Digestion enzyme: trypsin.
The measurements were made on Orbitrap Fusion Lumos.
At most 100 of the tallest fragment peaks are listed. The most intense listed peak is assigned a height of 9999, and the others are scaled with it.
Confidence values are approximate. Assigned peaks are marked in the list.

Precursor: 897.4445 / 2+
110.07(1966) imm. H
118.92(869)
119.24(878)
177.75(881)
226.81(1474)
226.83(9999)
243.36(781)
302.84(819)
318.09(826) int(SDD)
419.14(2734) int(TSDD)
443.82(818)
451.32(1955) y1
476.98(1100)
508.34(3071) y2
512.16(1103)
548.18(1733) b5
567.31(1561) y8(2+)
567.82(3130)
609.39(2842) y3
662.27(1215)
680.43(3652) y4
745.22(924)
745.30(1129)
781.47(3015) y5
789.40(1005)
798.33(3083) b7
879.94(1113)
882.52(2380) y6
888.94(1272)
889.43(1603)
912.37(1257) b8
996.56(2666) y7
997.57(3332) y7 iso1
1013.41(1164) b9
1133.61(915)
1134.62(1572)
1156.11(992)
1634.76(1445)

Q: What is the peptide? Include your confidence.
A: [Acetyl]-STSDDIHNTTATGK[TMTpro]
Assignment confidence: very strong, 99%
Not ruled out: n/a

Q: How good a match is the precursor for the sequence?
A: The deviation from the calculated m/z of 897.4455 is -1.1 ppm.

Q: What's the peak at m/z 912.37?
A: That peak, m/z 912.37, is b8: the first 8 residues (STSDDIHN), charge 1+.

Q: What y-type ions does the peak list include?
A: y1, y2, y3, y4, y5, y6, y7 and y8.